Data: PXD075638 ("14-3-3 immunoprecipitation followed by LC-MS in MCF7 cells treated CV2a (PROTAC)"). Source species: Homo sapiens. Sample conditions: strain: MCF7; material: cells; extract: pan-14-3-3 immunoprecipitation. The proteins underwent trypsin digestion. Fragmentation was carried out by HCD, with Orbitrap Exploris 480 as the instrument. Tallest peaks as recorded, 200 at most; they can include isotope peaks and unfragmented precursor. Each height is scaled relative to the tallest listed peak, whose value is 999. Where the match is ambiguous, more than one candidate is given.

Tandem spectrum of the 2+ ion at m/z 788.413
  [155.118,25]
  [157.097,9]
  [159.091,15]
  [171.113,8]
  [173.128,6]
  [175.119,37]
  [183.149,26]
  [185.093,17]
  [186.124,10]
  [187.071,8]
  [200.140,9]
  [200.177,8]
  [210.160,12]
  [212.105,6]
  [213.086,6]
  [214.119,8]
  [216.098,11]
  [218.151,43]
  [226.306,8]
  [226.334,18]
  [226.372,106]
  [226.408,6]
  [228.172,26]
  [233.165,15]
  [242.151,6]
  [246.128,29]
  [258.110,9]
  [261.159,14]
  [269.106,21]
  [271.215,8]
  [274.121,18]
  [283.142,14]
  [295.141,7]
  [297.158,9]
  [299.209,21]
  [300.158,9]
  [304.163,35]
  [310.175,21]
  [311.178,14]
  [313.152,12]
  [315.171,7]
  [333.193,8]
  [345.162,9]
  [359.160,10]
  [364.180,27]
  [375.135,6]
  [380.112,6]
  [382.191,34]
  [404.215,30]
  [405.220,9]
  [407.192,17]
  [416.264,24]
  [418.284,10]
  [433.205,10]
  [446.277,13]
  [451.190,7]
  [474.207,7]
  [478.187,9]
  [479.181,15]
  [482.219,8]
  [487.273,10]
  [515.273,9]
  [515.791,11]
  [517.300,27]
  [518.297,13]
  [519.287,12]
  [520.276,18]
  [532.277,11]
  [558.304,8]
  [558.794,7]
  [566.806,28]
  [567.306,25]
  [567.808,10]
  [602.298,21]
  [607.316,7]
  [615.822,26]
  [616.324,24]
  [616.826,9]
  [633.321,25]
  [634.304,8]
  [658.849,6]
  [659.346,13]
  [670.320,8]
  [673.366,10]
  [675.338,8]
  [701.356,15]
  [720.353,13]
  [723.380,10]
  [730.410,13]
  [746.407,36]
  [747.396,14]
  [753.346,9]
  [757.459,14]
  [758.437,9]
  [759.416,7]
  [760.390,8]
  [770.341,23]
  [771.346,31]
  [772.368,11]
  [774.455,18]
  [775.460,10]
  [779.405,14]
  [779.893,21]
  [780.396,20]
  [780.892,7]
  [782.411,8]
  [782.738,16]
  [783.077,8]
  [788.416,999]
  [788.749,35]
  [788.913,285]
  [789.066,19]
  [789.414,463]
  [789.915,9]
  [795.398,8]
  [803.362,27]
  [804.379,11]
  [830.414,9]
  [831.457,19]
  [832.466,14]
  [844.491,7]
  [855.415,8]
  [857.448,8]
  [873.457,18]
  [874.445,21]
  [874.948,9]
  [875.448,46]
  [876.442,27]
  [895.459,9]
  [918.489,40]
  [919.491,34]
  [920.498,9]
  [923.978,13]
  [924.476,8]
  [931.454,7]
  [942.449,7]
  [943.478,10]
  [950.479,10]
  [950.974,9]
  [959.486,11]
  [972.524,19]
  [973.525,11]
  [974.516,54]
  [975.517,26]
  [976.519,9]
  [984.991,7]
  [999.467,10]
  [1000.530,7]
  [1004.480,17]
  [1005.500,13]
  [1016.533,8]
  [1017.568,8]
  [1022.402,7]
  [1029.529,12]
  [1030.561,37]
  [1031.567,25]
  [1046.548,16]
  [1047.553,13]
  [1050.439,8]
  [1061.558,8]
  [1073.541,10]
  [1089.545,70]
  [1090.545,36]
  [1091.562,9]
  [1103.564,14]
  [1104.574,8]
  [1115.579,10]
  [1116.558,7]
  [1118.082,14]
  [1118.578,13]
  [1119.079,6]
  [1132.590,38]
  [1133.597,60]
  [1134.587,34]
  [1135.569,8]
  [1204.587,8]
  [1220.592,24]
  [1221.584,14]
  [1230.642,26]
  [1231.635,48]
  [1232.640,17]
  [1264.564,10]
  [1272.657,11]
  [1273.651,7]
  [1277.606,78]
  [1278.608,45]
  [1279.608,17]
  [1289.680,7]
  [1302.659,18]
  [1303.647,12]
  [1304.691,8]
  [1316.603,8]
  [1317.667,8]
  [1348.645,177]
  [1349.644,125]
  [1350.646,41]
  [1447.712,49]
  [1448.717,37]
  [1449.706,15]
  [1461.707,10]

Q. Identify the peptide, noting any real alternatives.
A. KVAGMDVELTVEER (prob. 90%)

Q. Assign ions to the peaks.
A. y1 = 175.119, y2 = 304.163, y3 = 433.205, y4 = 532.277, y5 = 633.321, y6 = 746.407, y7 = 875.448, y8 = 974.516, y9 = 1089.545, y10 = 1220.592, y11 = 1277.606, y12 = 1348.645, y13 = 1447.712, b2 = 228.172, b3 = 299.209, b5 = 487.273, b6 = 602.298, b8 = 830.414, b12 = 1272.657, y7-H2O = 857.448, b2-H2O = 210.160, b8-NH3++ = 407.192, a2 = 200.177, a3 = 271.215, parent-H2O++ = 779.405, parent-NH3++ = 779.893, internal AGMD = 375.135, parent-NH3++ isotope = 780.396, parent-NH3++ 2nd isotope = 780.892, y8 isotope = 975.517, y8 2nd isotope = 976.519, y9 isotope = 1090.545, b12 isotope = 1273.651, y11 isotope = 1278.608, y11 2nd isotope = 1279.608, y12 isotope = 1349.644, y12 2nd isotope = 1350.646, y13 isotope = 1448.717

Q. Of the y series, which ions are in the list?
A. y1, y2, y3, y4, y5, y6, y7, y8, y9, y10, y11, y12 and y13.

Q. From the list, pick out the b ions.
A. b2, b3, b5, b6, b8 and b12.

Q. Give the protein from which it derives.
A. 14-3-3 protein epsilon (YWHAE, P62258), residues 29 to 42.

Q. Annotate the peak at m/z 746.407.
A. At m/z 746.407: y6, corresponding to the last 6 residues (LTVEER), charge 1+.